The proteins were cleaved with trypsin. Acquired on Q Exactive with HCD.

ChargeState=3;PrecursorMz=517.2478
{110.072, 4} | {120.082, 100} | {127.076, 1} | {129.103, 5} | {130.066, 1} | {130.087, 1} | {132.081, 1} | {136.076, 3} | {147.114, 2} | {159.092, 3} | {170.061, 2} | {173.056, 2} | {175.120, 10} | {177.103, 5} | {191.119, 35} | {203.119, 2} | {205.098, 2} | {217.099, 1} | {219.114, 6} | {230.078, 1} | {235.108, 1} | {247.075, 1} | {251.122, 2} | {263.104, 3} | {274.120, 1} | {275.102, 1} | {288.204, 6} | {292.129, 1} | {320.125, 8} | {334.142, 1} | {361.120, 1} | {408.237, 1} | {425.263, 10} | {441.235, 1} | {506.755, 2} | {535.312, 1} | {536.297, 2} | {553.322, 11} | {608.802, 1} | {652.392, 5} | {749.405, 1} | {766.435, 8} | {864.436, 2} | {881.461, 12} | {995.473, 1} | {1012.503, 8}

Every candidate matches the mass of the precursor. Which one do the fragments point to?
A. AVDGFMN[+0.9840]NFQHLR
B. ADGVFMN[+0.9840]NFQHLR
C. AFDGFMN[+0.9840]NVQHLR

AFDGFMN[+0.9840]NVQHLR, choice C.

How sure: 98%
Fragment annotation:
110.072	imm(H)
120.082	imm(F)
173.056	internal DG
175.120	y1
177.103	internal GF-CO
191.119	a2
205.098	internal GF
219.114	b2
230.078	internal N[+0.9840]N
235.108	internal FD-CO
247.075	internal MN[+0.9840]
263.104	internal FD
288.204	y2
320.125	internal FDG
334.142	b3
361.120	internal MN[+0.9840]N
408.237	y3-NH3
425.263	y3
441.235	y7²⁺
506.755	y8²⁺
535.312	y4-H2O
536.297	y4-NH3
553.322	y4
608.802	y10²⁺
652.392	y5
749.405	y6-NH3
766.435	y6
864.436	y7-NH3
881.461	y7
995.473	y8-NH3
1012.503	y8